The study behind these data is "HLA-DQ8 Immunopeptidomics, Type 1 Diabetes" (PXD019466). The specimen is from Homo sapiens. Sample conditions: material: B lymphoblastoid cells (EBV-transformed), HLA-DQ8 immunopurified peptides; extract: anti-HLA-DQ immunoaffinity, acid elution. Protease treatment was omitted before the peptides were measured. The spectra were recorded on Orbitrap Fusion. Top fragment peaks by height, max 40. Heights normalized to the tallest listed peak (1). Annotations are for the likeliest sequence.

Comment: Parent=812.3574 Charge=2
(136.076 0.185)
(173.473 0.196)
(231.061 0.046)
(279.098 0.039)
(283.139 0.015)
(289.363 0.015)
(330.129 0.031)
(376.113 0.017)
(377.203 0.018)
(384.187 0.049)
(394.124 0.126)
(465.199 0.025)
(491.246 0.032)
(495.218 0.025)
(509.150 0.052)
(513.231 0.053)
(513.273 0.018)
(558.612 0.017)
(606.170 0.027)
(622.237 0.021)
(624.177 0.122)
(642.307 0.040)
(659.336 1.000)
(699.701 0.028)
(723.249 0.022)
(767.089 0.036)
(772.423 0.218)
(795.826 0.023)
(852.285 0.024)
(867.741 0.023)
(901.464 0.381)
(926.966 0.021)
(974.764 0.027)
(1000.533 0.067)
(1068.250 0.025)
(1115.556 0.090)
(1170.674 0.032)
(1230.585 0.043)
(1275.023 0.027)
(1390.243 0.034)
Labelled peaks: 377.203 y3+, 491.246 y4+, 659.336 y6+, 772.423 y7+, 901.464 y8+, 1000.533 y9+, 1115.556 y10+, 1230.585 y11+, 231.061 b2+, 394.124 b3+, 509.150 b4+, 624.177 b5+, 723.249 b6+, 852.285 b7+, 642.307 y6-NH3+, 376.113 b3-H2O+, 606.170 b5-H2O+, 279.098 int. DY, 283.139 int. PAN, 330.129 int. DDV, 384.187 int. PANT, 513.231 int. PANTE, 136.076 Imm-Y
Candidate: DDYDDVEIPANTEK (confidence 99%)
Modified residues: none; Elemental formula: C68H102N16O30; Calculated mass: 1622.6948 Da; Mass error: +3.4 ppm; Backbone bonds with an ion: 9 of 13; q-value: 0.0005; Species: Homo sapiens; Precursor neutral mass: 1622.700 Da